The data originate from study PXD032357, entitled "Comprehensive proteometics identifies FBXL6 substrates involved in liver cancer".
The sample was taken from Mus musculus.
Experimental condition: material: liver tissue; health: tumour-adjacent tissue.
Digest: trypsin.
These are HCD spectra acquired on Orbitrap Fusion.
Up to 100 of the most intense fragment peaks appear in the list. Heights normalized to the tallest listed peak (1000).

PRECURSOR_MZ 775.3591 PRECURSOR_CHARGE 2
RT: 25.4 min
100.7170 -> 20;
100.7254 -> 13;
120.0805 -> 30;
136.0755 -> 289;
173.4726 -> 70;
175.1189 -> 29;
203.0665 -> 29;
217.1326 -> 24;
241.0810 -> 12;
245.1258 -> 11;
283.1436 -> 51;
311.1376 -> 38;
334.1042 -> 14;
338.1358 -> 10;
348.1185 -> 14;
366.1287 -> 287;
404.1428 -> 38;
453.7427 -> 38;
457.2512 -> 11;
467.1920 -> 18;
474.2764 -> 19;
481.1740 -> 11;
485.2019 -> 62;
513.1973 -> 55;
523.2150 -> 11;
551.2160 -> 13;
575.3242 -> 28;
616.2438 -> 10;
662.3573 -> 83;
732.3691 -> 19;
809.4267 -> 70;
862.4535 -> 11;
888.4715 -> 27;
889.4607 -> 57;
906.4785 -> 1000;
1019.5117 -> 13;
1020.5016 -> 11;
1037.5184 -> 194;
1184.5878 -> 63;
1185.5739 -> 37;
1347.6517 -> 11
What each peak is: 175.1189: y1, 474.2764: y3, 575.3242: y4, 662.3573: y5, 809.4267: y6, 906.4785: y7, 453.7427: y7(2+), 1037.5184: y8, 1184.5878: y9, 1347.6517: y10, 203.0665: b2, 366.1287: b3, 513.1973: b4, 457.2512: y3-NH3, 888.4715: y7-H2O, 1019.5117: y8-H2O, 1020.5016: y8-NH3, 348.1185: b3-H2O, 338.1358: a3, 485.2019: a4, 217.1326: PF-CO internal, 245.1258: PF internal, 283.1436: YF-CO internal, 311.1376: YF internal, 732.3691: PFSTGK[+114.0429] internal, 120.0805: imm F, 136.0755: imm Y
Potential peptides:
1. SDYFMPFSTGK[+114.0429]R	high
Modifications: a diglycine remnant of ubiquitin on K11
Formula: C69H100N18O21S
Calculated monoisotopic mass: 1548.7031 Da
Explained intensity: 88%
Bond coverage: 9 of 11
Order not shown by the fragments: S1-D2, G10-K11